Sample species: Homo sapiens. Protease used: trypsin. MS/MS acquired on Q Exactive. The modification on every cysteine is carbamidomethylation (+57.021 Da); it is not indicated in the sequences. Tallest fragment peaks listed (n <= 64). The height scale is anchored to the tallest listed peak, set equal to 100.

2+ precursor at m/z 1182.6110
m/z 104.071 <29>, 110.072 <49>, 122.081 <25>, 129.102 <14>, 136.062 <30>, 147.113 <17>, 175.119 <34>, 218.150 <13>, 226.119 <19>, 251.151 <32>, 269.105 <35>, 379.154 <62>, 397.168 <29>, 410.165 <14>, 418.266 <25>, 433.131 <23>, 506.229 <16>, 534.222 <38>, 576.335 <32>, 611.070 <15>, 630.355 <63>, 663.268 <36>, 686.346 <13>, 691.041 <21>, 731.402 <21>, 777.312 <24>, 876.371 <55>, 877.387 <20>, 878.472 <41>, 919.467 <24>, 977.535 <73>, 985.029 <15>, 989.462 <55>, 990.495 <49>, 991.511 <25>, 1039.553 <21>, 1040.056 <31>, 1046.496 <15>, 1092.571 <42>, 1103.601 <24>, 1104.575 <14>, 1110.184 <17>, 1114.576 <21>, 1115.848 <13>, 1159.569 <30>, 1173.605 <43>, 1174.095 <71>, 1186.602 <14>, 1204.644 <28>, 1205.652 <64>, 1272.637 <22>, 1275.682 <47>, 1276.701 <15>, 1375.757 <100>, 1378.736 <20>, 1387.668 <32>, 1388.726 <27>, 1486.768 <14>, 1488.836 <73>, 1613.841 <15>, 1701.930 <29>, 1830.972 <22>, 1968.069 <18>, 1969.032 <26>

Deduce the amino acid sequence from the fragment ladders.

The precursor sits at m/z 1182.6110 with charge 2+, so the neutral mass is 2363.207 Da.

y series, read from the C-terminus, beginning at water plus a proton (19.018):
y1 175.119: +156.101 = R
y(n) 630.355: +455.236 = an unassigned stretch
y(n) 731.402: +101.047 = T
y(n) 878.472: +147.070 = F
y(n) 977.535: +99.063 = V
y(n) 1092.571: +115.036 = D
y(n) 1205.652: +113.081 = L/I
y(n) 1375.757: +170.105 = possibly A + V, or G + L/I
y(n) 1488.836: +113.079 = L/I
y(n) 1701.930: +213.094 = possibly N + V
y(n) 1830.972: +129.042 = E
What is left from the last y ion to MH+: 533.24 = an unassigned stretch

Reading the b ions from the N-terminus, with a proton (1.007) as the start:
b2 269.105: +268.098 = possibly H + M
b3 397.168: +128.063 = Q
b4 534.222: +137.054 = H
b5 663.268: +129.046 = E
b6 777.312: +114.044 = N
b7 876.371: +99.059 = V
b8 989.462: +113.091 = L/I
b9 1046.496: +57.034 = G
b10 1159.569: +113.073 = L/I
b11 1272.637: +113.068 = L/I
b12 1387.668: +115.031 = D

Putting the steps together: <gap 268.098>QHENVLGLLDVFT<gap 455.236>R. This is not a full sequence. I and L are not distinguished.

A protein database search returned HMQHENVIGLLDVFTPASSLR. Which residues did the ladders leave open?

HM weighs 268.099, for the gap of 268.098.
PASSL weighs 455.238, for the gap of 455.236.
The whole peptide comes to 2363.206 Da, against 2363.207 measured.

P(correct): 99%
Labelled peaks: 110.072 -> imm(H), 175.119 -> y1, 269.105 -> b2, 379.154 -> b3-H2O, 397.168 -> b3, 506.229 -> a4, 534.222 -> b4, 630.355 -> y6, 663.268 -> b5, 731.402 -> y7, 777.312 -> b6, 876.371 -> b7, 878.472 -> y8, 977.535 -> y9, 989.462 -> b8, 1039.553 -> y19-H2O 2+, 1040.056 -> y19-NH3 2+, 1046.496 -> b9, 1092.571 -> y10, 1159.569 -> b10, 1173.605 -> precursor-H2O 2+, 1174.095 -> precursor-NH3 2+, 1205.652 -> y11, 1272.637 -> b11, 1375.757 -> y13, 1387.668 -> b12, 1486.768 -> b13, 1488.836 -> y14, 1701.930 -> y16, 1830.972 -> y17, 1968.069 -> y18